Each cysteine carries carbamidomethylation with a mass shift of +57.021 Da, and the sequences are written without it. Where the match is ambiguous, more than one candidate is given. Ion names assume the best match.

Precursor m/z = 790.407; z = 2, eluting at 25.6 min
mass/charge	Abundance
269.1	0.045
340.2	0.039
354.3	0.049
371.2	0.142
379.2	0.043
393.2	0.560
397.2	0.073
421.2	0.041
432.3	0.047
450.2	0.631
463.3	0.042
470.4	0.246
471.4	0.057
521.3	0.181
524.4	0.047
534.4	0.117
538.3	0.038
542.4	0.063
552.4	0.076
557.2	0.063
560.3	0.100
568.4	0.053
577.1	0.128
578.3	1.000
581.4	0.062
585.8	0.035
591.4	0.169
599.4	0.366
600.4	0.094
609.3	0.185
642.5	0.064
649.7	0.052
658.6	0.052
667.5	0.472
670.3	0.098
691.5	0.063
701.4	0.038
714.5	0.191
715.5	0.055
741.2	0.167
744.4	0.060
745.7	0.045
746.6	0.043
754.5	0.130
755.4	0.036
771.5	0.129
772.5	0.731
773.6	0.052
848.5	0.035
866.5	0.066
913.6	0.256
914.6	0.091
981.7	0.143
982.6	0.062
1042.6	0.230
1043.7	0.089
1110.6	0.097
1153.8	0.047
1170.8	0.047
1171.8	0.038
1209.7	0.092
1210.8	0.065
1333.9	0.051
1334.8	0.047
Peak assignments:
371.2,y3 +PVR
470.4,y4 +V
599.4,y5 +E
714.5,y6 +D
393.2,y7 2+ +A
913.6,y8 +K
1042.6,y9 +E
1170.8,y10 +Q
1333.9,y11 +Y
667.5,y11 2+
741.2,y12 2+ +F
538.3,b4
866.5,b7 +EKA
981.7,b8 +D
1110.6,b9 +E
1209.7,b10 +V
354.3,y3-NH3
581.4,y5-H2O
521.3,b4-NH3
848.5,b7-H2O
471.4,y4 iso1
600.4,y5 iso1
715.5,y6 iso1
914.6,y8 iso1
982.6,b8 iso1
1043.7,y9 iso1
1171.8,y10 iso1
1210.8,b10 iso1
1334.8,y11 iso1
Top hit: VFYQEKADEVPVR (99%)
Modified residues: none
Theoretical neutral mass: 1578.8042 Da
Matched intensity: 47%
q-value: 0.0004
Protein: DNA-directed RNA polymerase subunit epsilon (rpoY, O31718)

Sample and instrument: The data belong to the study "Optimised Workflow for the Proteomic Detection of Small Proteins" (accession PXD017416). The sample comes from Bacillus subtilis subsp. subtilis str. 168. Experimental condition: strain: 168 trp+; material: cells (intracellular proteins); extract: Arg-C digest; method: LTQ Orbitrap Elite, CID. Fragment ions were generated by CID. Fragment tolerance: 0.5 m/z.